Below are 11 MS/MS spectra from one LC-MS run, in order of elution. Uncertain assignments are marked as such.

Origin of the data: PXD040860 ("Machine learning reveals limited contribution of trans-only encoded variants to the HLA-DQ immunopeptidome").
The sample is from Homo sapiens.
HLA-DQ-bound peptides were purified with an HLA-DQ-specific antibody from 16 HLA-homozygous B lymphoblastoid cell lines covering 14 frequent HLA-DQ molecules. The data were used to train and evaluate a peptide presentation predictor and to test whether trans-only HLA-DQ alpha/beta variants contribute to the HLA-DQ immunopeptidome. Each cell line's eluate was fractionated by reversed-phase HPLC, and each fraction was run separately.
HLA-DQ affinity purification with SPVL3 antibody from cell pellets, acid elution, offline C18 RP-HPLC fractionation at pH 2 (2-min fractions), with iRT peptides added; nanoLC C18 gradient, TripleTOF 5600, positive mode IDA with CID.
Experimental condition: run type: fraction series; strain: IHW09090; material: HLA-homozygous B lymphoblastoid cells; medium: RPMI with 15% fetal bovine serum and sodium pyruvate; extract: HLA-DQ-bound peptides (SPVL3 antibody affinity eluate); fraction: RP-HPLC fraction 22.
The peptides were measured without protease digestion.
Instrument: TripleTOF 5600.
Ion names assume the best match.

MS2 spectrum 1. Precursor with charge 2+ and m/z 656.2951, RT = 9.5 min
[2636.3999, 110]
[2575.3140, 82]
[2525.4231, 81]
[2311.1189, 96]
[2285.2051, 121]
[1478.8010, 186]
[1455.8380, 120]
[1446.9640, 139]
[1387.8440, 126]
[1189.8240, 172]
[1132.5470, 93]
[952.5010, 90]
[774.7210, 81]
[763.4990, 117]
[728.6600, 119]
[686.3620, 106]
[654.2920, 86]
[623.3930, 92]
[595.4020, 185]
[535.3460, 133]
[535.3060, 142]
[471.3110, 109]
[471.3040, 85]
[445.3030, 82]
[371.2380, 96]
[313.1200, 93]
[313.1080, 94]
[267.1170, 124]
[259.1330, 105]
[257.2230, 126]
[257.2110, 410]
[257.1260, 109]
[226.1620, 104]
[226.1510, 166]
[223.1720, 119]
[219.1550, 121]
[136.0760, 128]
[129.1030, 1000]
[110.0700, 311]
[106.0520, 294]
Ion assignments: no ion series assigned
Leading candidate: not identified
Precursor neutral mass: 1310.576 Da

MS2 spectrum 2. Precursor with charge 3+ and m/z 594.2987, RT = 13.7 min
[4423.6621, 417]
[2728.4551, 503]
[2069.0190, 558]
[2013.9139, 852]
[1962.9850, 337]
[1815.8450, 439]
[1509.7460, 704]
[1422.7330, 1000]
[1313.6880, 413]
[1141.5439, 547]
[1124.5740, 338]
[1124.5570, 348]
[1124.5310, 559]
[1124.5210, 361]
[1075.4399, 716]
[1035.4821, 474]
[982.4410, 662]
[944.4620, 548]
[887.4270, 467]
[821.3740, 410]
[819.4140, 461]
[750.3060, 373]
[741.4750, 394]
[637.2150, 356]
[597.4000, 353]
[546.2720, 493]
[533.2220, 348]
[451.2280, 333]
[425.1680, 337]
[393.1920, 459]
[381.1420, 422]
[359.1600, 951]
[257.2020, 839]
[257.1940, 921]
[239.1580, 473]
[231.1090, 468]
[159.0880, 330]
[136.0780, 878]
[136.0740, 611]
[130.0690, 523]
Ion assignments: imm Y 136.07, y4 359.16, b4 546.27, b7 982.44, b8-H2O 1035.48, b9 1124.52, b12 1422.73
Leading candidate: RIEM[+15.9949]WSYAAKVAPADG
Certainty: very likely
Alternative assignments: none close
Modifications: oxidation on M4 | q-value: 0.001 | Protein: Golgi apparatus protein 1 (GLG1, Q92896) | Protein's organism: Homo sapiens | Precursor neutral mass: 1779.874 Da

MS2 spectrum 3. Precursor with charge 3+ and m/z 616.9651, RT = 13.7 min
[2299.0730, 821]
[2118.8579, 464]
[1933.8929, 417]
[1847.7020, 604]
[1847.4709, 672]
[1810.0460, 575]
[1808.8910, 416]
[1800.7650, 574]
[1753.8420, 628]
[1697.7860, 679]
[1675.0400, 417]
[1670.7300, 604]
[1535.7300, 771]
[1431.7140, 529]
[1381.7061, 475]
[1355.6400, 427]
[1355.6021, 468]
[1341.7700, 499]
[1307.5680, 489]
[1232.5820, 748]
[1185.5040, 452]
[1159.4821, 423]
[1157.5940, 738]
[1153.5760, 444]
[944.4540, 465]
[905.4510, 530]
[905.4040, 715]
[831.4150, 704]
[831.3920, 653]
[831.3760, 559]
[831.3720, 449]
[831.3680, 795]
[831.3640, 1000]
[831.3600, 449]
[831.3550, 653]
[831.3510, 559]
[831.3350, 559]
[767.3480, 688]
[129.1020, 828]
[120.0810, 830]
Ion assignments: no ion series assigned
Leading candidate: no peptide assigned
Precursor neutral mass: 1847.873 Da

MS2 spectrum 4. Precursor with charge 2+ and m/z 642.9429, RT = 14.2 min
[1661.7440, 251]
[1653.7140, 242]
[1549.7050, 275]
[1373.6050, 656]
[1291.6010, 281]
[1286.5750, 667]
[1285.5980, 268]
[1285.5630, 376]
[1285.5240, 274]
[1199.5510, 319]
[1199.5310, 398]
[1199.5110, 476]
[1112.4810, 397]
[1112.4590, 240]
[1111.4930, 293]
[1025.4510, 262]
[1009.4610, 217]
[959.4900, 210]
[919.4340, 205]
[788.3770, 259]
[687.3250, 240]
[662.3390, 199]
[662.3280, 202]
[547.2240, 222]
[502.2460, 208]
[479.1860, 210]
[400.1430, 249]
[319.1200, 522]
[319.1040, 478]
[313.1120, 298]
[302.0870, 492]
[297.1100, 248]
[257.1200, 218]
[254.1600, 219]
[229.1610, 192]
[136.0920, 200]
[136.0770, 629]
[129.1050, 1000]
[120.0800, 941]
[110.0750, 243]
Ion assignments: no ion series assigned
Leading candidate: none found
Precursor neutral mass: 1283.871 Da

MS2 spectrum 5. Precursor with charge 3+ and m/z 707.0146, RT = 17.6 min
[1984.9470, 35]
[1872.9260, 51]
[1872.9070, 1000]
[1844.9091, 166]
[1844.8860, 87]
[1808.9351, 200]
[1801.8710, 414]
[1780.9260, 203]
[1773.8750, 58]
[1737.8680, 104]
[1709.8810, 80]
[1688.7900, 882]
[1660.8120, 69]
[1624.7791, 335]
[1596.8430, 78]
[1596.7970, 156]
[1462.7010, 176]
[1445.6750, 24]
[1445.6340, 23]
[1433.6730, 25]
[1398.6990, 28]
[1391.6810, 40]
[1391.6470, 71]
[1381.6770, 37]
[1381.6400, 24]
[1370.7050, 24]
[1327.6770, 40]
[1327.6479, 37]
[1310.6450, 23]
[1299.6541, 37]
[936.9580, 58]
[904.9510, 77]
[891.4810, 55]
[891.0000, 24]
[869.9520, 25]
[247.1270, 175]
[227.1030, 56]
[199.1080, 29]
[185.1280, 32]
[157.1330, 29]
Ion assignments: internal LA-CO 157.13, internal LA 185.13, internal PE-CO 199.11, internal PE 227.10, y2 247.13, b18++ 936.96, b13-CH4SO 1327.65, b13 1391.65, b14-CH4SO 1398.70, b14-NH3 1445.68, b14 1462.70, b16-CH4SO 1624.78, b16 1688.79, y17-CH4SO 1737.87, a17 1773.88, b17 1801.87, a18 1844.91, b18 1872.91
Leading candidate: GFIQDRAGRM[+15.9949]GGEAPELALD
Certainty: very likely
Alternative assignments: none close
Modifications: oxidation on M10 | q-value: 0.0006 | Protein: Apoptosis regulator BAX (BAX, Q07812) | Protein's organism: Homo sapiens | Precursor neutral mass: 2118.022 Da

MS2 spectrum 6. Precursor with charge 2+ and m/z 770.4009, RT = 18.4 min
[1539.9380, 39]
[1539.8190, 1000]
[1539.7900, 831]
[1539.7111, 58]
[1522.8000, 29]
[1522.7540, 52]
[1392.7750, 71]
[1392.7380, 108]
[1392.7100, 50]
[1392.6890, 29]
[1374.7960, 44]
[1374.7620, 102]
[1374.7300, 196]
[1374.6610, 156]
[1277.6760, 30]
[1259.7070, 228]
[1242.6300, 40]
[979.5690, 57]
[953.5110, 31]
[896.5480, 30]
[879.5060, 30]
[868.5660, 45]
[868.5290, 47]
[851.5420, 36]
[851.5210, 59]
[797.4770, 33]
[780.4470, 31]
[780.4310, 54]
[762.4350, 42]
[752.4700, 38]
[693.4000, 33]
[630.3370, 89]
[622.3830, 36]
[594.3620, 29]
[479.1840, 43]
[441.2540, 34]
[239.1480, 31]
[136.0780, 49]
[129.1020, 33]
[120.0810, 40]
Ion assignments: imm F 120.08, b2-NH3 239.15, b6-NH3 622.38, b12++ 630.34, b8-NH3 780.45, b8 797.48, b9-NH3 879.51, b9 896.55, b10-H2O 979.57, b12 1259.71, b13 1374.73
Leading candidate: RVRGAVASVTFDDF
Certainty: very likely
Alternative assignments: none close
Modifications: none | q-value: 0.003 | Protein: Major vault protein (MVP, Q14764) | Protein's organism: Homo sapiens | Precursor neutral mass: 1538.787 Da

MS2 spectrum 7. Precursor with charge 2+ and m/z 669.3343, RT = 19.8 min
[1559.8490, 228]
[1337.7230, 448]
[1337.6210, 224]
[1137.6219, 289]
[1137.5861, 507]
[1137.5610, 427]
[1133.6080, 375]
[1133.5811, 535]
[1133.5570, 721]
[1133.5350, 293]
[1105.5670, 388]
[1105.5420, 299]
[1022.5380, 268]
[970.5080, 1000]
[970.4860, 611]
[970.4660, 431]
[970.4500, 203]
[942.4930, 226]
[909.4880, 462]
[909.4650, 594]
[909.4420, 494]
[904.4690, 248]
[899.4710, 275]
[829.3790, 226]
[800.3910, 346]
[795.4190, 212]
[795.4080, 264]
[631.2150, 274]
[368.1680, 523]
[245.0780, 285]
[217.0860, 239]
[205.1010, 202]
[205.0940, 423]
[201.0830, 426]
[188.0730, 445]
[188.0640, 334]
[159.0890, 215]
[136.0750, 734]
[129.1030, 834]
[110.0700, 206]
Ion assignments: imm Y 136.08, imm W 159.09, b2 201.08, y1 205.09, y6 795.42, b7 800.39, b8 899.47, y7 909.47, a9 942.49, b9 970.49, y8 1022.54, a10 1105.57, b10 1133.56, y9 1137.56
Leading candidate: AEDLNTRVAYW
Certainty: very likely
Alternative assignments: none close
Modifications: none | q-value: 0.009 | Protein: Transmembrane emp24 domain-containing protein 7 (TMED7, Q9Y3B3) | Protein's organism: Homo sapiens | Precursor neutral mass: 1336.654 Da

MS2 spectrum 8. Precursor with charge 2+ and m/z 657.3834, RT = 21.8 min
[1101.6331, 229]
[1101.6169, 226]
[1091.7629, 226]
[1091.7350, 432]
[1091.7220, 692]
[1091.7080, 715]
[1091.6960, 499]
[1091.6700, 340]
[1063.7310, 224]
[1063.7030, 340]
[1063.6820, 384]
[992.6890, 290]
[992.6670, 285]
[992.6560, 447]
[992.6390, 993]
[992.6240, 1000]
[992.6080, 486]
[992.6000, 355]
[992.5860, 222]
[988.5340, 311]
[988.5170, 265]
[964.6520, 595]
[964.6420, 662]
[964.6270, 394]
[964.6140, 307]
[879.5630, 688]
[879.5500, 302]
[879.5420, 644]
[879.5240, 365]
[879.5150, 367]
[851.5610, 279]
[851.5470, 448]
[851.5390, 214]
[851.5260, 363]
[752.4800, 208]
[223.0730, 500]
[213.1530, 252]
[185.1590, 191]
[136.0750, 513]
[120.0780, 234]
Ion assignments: y2 223.07, a9 851.55, b9 879.54, a10 964.63, y10 988.52, b10 992.62, a11 1063.70, b11 1091.70, y11 1101.62
Leading candidate: VILPRGGSVLVTC
Certainty: very likely
Alternative assignments: none close
Modifications: none | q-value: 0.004 | Protein: Intercellular adhesion molecule 1 (ICAM1, P05362) | Protein's organism: Homo sapiens | Precursor neutral mass: 1312.752 Da

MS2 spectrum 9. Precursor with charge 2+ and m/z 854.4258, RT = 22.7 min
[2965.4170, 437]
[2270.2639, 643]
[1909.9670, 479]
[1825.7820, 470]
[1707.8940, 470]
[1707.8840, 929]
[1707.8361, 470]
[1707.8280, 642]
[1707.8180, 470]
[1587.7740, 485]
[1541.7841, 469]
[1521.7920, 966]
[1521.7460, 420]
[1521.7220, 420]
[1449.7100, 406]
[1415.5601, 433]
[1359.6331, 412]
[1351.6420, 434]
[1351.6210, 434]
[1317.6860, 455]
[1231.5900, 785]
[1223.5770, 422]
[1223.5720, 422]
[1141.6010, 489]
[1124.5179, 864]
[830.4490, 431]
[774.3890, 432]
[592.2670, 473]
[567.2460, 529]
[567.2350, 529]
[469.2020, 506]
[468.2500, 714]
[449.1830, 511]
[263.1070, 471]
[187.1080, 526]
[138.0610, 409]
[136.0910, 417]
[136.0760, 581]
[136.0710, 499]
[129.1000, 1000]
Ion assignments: y4 468.25, b5 567.25, b11-NH3 1124.52, y11 1141.60, b12-NH3 1223.57, precursor 1707.84
Leading candidate: SHDNIICGITSVSFSK
Certainty: toss-up
Alternative assignments: none close
Precursor neutral mass: 1706.837 Da

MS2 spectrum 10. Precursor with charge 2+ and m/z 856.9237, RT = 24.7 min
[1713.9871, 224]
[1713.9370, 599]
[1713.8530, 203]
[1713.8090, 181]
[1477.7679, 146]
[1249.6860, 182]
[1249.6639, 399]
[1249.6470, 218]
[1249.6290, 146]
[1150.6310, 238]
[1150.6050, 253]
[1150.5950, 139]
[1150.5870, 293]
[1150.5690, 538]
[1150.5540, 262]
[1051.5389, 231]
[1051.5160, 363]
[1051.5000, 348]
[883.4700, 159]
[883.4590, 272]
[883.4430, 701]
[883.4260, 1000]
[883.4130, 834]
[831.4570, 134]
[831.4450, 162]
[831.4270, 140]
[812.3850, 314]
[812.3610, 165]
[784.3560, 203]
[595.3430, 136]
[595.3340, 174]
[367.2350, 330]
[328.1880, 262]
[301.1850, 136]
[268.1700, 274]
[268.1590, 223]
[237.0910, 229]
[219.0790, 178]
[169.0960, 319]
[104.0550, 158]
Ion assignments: imm M 104.06, b2 169.10, internal VID 328.19, internal VPAV 367.24, internal PAVVID 595.34, b8 784.36, b9 883.41, b11 1051.50, b12 1150.57, b13 1249.65, b15 1477.77
Leading candidate: APKGDEEGVPAVVIDMS-[-0.9840]
Certainty: very likely
Alternative assignments: none close
Modifications: amidation on the C-terminus | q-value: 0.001 | Protein: Plastin-2 (LCP1, P13796) | Protein's organism: Homo sapiens | Precursor neutral mass: 1711.833 Da

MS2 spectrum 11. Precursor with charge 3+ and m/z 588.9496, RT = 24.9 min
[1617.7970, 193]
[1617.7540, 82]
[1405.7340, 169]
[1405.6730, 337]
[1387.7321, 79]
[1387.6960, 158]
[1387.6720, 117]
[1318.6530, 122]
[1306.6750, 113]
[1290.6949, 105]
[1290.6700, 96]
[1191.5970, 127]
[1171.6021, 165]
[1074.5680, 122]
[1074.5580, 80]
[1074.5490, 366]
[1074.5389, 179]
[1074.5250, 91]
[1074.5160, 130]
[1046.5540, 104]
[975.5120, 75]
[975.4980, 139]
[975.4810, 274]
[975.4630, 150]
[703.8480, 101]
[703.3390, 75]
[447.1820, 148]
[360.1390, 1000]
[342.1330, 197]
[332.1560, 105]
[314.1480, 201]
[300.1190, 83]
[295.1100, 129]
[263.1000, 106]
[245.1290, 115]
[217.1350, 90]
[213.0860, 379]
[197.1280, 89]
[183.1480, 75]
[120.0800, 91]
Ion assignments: imm F 120.08, b2 197.13, internal SPD 300.12, internal YAP 332.16, y3-H2O 342.13, y3 360.14, internal FSPD 447.18, b13++ 703.34, b10 1074.54, b11 1171.60, b12 1318.65, b13-H2O 1387.67, b13 1405.67, b15 1617.75
Leading candidate: VPLGEMRGYAPFSPDE
Certainty: very likely
Alternative assignments: none close
Modifications: none | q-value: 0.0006 | Protein: Semaphorin-7A (SEMA7A, O75326) | Protein's organism: Homo sapiens | Precursor neutral mass: 1763.827 Da